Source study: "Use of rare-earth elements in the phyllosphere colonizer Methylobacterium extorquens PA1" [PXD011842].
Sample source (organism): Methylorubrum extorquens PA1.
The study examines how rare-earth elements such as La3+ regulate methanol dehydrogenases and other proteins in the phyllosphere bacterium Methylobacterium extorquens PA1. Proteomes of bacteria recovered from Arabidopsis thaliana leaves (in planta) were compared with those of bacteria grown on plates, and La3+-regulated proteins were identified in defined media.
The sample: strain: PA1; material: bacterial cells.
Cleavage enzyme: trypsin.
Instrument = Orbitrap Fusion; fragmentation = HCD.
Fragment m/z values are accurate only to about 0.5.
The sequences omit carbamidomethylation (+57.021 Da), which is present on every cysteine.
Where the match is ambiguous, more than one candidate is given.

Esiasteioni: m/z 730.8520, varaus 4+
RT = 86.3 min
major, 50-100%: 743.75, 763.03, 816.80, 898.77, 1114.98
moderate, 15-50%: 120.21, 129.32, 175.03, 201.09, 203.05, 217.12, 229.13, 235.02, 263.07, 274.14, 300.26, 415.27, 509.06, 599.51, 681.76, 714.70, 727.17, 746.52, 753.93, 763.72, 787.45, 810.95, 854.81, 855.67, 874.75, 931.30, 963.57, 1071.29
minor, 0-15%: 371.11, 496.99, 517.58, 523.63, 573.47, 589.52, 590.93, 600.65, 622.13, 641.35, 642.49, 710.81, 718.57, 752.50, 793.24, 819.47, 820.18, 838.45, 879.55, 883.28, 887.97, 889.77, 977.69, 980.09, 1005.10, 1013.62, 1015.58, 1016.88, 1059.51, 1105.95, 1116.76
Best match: FDLDAMSDTESALPHMLPRPEVFSSK [0.99]
Calculated monoisotopic mass: 2919.3783 Da | Precursor mass error: +0.2 ppm | Intensity explained: 42% | Protein match: 3-mercaptopyruvate sulfurtransferase (sseA, A0A2N9ARF7) | Residues: 52-77 | Protein's organism: Methylorubrum extorquens | Neutral mass: 2919.379 Da
Matched peaks: 793.24 y7, 763.03 y13^2, 509.06 y13^3, 819.47 y14^2, 898.77 y16^2, 599.51 y16^3, 1013.62 y18^2, 1071.29 y19^2, 1114.98 y20^2, 743.75 y20^3, 263.07 b2, 217.12 y2-NH3, 235.02 a2, 642.49 y17^3 or b12^2, 714.70 y19^3 or y12^2, 120.21 immonium F